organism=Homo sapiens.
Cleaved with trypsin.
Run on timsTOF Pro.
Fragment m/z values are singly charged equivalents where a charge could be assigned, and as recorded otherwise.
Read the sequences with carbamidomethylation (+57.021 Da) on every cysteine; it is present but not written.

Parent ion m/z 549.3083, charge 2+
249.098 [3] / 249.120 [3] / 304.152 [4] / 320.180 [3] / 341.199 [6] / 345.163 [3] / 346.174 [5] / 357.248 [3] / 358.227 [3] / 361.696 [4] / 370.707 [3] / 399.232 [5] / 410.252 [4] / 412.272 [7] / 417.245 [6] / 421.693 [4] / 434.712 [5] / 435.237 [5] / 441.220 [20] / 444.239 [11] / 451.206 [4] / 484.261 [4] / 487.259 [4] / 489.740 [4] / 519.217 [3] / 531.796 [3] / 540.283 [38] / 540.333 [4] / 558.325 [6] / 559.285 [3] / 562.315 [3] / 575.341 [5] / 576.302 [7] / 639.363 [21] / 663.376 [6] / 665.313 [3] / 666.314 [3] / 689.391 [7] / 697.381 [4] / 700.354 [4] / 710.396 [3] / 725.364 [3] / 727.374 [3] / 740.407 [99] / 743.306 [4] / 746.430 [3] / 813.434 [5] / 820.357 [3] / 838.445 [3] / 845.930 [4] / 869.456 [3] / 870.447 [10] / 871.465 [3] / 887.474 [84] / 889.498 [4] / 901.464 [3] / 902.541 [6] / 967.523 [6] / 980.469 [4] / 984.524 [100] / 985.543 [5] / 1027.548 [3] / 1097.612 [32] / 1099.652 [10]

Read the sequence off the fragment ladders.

The precursor has m/z 549.3083 and charge 2+, which gives a neutral mass of 1096.602 Da.

Reading from the C-terminal end, the y series starts at water plus a proton (19.018):
y? 441.220: +422.202 = unidentified residues
y? 540.283: +99.063 = V
y? 639.363: +99.080 = V
y? 740.407: +101.044 = T
y? 887.474: +147.067 = F
y? 984.524: +97.050 = P
Beyond the last y ion, up to the whole peptide (MH+): 113.09 = L/I

Sequence with mass gaps: LPFTVV[422.202 Da]. Read L as L or I.

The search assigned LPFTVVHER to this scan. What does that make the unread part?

- HER: calculated 422.203, observed 422.202
Its calculated mass is 1096.603 Da, and the precursor gives 1096.602.

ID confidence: 99%
Annotated peaks:
249.120: FT internal
320.180: y5^2+
346.174: PFT internal
361.696: y6-H2O^2+
370.707: y6^2+
435.237: y7-H2O^2+
441.220: y3
444.239: y7^2+
484.261: y8-NH3^2+
540.283: y4
558.325: b5
639.363: y5
740.407: y6
869.456: y7-H2O
870.447: y7-NH3
887.474: y7
984.524: y8
1097.612: precursor